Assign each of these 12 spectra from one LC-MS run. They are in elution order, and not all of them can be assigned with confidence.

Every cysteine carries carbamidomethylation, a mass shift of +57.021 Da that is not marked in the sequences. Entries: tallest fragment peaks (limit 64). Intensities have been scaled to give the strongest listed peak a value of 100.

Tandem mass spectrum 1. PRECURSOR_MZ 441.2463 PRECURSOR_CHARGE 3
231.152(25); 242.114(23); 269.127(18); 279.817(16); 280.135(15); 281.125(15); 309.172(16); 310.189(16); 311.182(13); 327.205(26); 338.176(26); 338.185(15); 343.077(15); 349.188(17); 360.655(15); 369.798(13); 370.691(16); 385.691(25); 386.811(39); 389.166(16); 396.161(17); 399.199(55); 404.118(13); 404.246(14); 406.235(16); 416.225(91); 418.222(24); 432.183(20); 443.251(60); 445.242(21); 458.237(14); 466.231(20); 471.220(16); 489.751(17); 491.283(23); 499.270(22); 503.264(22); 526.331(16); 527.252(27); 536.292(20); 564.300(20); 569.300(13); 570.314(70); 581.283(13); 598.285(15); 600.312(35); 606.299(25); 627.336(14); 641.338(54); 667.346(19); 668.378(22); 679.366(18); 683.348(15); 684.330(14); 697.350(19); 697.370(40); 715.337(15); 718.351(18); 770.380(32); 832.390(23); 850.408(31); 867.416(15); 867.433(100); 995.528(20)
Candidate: KPTKPEPQPGSR
Confidence: 0.90
Labelled peaks: 867.43 y8+, 416.23 y4+, 399.20 y4-NH3+, 641.34 y6+, 770.38 y7+, 850.41 y8-NH3+, 527.25 y5-NH3+, 327.21 b3+, 385.69 y7++, 242.11 internal-PGS, 445.24 b8-NH3++, 995.53 y9+, 489.75 y9-NH3++

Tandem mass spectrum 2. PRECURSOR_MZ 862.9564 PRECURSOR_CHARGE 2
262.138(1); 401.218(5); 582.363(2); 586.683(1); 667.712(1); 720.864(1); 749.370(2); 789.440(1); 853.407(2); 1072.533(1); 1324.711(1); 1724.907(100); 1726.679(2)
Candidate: VKGPTVAAGYHKDPER
Confidence: 0.90
Labelled peaks: 1724.91 prec+, 401.22 y3+, 749.37 y14++, 582.36 b6+, 720.86 y13++, 1072.53 y9+, 1324.71 b13+

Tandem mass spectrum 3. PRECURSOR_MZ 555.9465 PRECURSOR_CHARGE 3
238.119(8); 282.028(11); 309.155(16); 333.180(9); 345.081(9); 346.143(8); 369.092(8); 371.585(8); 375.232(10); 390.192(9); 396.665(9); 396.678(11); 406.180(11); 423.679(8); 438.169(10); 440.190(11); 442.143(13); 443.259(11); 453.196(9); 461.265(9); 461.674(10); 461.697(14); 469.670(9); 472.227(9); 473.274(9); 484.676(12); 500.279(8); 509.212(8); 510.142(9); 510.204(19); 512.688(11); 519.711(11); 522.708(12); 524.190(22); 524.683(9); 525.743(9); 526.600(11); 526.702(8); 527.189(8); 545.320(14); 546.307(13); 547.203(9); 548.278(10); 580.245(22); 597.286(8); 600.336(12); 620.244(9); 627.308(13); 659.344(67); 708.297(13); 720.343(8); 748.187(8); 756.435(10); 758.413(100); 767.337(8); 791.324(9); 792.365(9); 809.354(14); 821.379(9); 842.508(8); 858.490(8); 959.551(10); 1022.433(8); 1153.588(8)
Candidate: GAAHDGAQTVVDANALR
Confidence: 0.90
Labelled peaks: 758.41 y7+, 659.34 y6+, 580.25 b7+, 809.35 b9+, 708.30 b8+, 396.67 b9-NH3++, 346.14 b8-NH3++, 509.21 b6+, 597.29 b13++

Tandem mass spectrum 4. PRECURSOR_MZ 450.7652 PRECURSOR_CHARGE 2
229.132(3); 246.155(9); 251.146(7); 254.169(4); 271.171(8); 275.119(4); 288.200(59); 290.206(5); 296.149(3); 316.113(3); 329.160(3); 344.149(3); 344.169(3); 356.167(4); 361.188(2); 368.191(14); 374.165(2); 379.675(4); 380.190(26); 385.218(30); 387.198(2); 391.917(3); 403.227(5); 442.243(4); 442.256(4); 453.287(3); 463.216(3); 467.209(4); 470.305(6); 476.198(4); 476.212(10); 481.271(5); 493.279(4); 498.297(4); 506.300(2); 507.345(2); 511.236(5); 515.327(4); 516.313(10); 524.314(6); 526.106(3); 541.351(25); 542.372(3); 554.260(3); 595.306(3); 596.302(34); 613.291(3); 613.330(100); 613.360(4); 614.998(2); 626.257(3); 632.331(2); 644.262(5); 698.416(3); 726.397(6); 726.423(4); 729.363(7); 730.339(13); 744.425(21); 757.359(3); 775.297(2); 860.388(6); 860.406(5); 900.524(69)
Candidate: RIDLDIR
Confidence: 0.95
Labelled peaks: 613.33 b5+, 900.52 prec+, 288.20 y2+, 596.30 b5-NH3+, 385.22 b3+, 744.43 y6+, 368.19 b3-NH3+, 516.31 y4+, 470.31 a4+, 403.23 y3+, 481.27 b4-NH3+, 498.30 b4+, 726.42 b6+, 442.26 prec-NH3++, 698.42 a6+

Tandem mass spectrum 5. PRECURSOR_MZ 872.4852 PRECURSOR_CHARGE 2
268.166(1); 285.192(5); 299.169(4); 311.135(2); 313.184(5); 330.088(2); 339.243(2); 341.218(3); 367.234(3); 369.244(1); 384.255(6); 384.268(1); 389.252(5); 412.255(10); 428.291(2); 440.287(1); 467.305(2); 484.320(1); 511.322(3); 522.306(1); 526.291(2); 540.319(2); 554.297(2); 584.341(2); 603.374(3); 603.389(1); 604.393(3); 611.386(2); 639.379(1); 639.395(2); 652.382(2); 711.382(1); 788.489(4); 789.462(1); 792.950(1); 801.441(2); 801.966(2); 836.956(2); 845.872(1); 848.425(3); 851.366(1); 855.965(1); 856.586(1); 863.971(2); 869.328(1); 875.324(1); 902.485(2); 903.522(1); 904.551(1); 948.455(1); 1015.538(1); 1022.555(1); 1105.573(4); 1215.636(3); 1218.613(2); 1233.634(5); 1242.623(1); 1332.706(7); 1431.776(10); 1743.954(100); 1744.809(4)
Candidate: AAGLVVQSDDGKTITLR
Confidence: 0.99
Labelled peaks: 1743.95 prec+, 412.26 b5+, 1431.78 y13+, 1332.71 y12+, 384.26 a5+, 389.25 y3+, 313.18 b4+, 1233.63 y11+, 285.19 a4+, 788.49 y7+, 1105.57 y10+, 341.22 internal-AGLV, 511.32 b6+, 1215.64 y11-H2O+, 801.44 y15++, 836.96 y16++, 863.97 prec-NH3++, 611.39 a7+, 484.32 y4-H2O+, 603.39 y5+, 1242.62 b13+, 440.29 internal-LVVQ, 639.38 b7+, 903.52 y8+

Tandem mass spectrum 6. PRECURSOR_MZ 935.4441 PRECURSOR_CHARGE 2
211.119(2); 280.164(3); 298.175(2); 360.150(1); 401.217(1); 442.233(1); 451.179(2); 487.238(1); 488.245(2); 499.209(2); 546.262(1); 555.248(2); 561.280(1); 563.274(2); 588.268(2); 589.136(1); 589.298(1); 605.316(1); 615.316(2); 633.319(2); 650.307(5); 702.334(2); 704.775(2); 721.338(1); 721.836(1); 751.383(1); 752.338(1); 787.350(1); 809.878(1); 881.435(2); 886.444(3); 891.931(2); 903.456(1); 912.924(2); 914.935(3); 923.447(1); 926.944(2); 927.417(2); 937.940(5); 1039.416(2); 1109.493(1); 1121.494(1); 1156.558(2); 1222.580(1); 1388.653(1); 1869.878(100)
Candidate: SPIMGFSYTHVSGTGGSGK
Confidence: 0.90
Labelled peaks: 1869.88 prec+, 650.31 y8+, 280.16 b3-H2O+, 886.44 y10+, 488.25 y6-H2O+, 926.94 prec-NH3++, 563.27 y7+, 633.32 b6+, 298.18 b3+, 702.33 b7-H2O+, 891.93 y18++, 546.26 y7-NH3+, 721.84 y15++ iso1, 1121.49 b10+, 721.34 y15++

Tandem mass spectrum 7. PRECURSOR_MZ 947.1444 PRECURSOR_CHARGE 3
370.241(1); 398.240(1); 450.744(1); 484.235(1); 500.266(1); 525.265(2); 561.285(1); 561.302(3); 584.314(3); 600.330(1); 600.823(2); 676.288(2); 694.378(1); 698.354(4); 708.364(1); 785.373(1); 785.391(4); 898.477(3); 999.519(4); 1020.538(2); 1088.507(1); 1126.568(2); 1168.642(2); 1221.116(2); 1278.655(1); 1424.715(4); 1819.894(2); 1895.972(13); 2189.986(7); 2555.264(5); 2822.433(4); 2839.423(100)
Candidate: GGGIIGEHSVIFAGESESLTLSHSAIDR
Confidence: 0.90
Labelled peaks: 2839.42 prec+, 2555.26 y24+, 698.35 y6+, 1424.72 b15+, 999.52 y9+, 785.39 y7+, 561.30 y5+, 584.31 b7+, 898.48 y8+, 1020.54 b11+, 1819.89 y17+, 708.36 y13++, 398.24 b5+, 500.27 y9++, 600.33 y11++

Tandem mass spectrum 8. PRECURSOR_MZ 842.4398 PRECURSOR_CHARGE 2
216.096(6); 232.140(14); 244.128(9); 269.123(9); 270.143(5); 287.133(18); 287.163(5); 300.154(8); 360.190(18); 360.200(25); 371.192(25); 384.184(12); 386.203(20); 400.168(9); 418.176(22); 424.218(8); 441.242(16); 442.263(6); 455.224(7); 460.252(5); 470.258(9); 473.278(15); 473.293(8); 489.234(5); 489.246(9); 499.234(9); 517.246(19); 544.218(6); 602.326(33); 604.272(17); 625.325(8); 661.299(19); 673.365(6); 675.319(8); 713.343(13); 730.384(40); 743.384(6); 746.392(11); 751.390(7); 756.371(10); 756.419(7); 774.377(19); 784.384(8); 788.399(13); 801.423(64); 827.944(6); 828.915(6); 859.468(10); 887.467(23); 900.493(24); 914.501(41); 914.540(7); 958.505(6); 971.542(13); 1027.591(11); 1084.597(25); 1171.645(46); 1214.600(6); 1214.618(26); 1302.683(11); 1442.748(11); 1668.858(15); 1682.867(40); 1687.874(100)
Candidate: IEQVGGEAPLMVLGDR
Confidence: 0.90
Labelled peaks: 1214.62 y12+, 371.19 b3+, 900.49 y8+, 971.54 y9+, 713.34 b7+, 470.26 b4+, 784.38 b8+, 442.26 a4+, 460.25 y4+

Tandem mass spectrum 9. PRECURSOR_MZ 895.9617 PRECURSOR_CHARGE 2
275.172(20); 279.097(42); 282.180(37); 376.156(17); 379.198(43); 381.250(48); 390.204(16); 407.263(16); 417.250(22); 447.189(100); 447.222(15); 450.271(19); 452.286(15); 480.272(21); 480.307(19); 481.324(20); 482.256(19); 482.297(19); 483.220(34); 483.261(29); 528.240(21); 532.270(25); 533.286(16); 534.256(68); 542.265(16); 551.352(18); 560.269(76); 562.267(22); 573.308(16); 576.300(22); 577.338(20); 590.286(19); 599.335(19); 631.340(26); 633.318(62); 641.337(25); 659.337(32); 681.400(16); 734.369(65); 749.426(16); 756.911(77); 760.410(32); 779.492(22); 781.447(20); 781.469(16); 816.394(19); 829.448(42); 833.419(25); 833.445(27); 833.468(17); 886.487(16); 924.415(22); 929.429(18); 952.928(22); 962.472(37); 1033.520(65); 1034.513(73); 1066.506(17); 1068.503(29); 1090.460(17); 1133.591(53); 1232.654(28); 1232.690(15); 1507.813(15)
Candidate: DYPALVVAEVTVSGDQK
Confidence: 0.99
Labelled peaks: 447.19 b4+, 756.91 y15++, 560.27 b5+, 534.26 y5+, 734.37 y7+, 1033.52 y10+, 633.32 y6+, 381.25 internal-PALV, 279.10 b2+, 829.45 b8+, 282.18 internal-PAL, 962.47 y9+, 659.34 b6+, 833.45 y8+, 641.34 b6-H2O+, 275.17 y2+, 816.39 y8-NH3+, 376.16 b3+, 542.27 b5-H2O+, 390.20 y3+, 447.22 y4+

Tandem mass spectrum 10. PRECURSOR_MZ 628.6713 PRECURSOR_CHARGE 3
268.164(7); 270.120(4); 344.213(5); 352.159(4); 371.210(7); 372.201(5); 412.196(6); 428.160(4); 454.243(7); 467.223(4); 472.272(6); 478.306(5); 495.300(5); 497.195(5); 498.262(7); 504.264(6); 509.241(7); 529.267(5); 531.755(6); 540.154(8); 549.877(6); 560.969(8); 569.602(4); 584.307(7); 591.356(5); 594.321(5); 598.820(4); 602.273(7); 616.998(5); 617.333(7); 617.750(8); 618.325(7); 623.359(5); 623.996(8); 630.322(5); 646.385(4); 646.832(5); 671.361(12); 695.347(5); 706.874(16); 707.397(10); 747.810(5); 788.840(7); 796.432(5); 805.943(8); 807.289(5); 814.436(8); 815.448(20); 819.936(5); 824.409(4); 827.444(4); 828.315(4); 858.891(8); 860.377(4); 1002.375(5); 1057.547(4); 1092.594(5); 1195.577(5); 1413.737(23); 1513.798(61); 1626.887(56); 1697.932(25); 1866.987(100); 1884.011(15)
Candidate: WALTAGVQDHVVEALFK
Confidence: 0.90
Labelled peaks: 1513.80 y14+, 1626.89 y15+, 1697.93 y16+, 706.87 y13++, 1884.01 prec+, 671.36 y12++, 454.24 b4-H2O+, 371.21 b3+, 584.31 y10-H2O++, 531.76 b10-NH3++, 478.31 y4+, 695.35 b13-NH3++, 630.32 b12-H2O++, 827.44 b8+, 1057.55 y9+

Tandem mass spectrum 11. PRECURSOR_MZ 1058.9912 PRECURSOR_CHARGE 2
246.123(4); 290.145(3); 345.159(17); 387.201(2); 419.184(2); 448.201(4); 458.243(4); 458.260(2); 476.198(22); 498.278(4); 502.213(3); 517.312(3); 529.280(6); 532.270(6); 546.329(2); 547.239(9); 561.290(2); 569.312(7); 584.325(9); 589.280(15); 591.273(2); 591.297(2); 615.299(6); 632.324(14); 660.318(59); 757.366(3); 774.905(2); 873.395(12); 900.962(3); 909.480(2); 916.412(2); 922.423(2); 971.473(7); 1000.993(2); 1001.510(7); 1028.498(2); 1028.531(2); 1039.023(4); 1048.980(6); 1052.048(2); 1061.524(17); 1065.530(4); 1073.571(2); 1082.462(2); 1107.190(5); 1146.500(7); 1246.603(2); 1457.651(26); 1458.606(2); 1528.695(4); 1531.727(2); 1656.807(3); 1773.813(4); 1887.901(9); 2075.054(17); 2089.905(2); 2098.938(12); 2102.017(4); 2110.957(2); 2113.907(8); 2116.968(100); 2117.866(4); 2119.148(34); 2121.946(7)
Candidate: CIAMLAPDVSWPDELEDR
Confidence: 0.99
Labelled peaks: 2116.97 prec+, 660.32 b6+, 1457.65 y12+, 476.20 b4+, 345.16 b3+, 589.28 b5+, 632.32 a6+, 873.40 y7+, 971.47 b9+, 1146.50 y9+, 532.27 y4+, 448.20 a4+, 1528.70 y13+, 246.12 a2+, 757.37 b7+, 290.15 y2+, 561.29 a5+, 922.42 y16++, 419.18 y3+

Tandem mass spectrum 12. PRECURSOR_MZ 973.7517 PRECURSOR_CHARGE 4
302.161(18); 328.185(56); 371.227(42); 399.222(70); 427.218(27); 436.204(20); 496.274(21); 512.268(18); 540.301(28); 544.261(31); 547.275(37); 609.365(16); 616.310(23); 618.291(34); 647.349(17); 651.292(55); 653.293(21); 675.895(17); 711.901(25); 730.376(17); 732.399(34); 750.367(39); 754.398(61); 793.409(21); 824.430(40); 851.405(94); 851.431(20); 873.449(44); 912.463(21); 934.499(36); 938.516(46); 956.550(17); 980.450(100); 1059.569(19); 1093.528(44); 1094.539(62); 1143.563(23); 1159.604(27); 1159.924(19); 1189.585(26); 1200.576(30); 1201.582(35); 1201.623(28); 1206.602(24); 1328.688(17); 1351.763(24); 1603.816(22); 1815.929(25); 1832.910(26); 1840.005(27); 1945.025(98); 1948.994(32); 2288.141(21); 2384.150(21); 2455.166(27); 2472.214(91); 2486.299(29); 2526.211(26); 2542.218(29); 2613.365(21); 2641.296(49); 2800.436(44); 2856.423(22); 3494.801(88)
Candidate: LDVAPISEIVDVVAADTFTRPIYAGNALETVQSSDSK
Confidence: 0.75
Next best: LDVAPISDIVEVVAADTFTRPIYAGNALETVQSSDSK (0.10)
Labelled peaks, taking the likeliest candidate: 980.45 y9+, 851.41 y8+, 399.22 b4+, 328.19 b3+, 651.29 y6+, 2641.30 y25+, 938.52 b9+, 1093.53 y10+, 371.23 a4+, 750.37 y7+, 547.28 y10++, 1200.58 y22++, 2486.30 b23+, 2542.22 y24+, 540.30 internal-PISEI, 427.22 internal-PISE, 616.31 internal-PIYAGN, 496.27 b5+, 436.20 y4+, 609.37 b6+

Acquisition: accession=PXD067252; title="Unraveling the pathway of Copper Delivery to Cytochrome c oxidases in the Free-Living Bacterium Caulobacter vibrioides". This sample is of Caulobacter vibrioides NA1000 origin. Washed cell pellets lysed by pressure disruption with 0.01% SDS; FASP with DTT/iodoacetamide and overnight trypsin digestion; nanoElute C18 25 cm nano-LC coupled to timsTOF Pro, DDA-PASEF, Mascot search. The protease used was trypsin. The instrument was timsTOF Pro.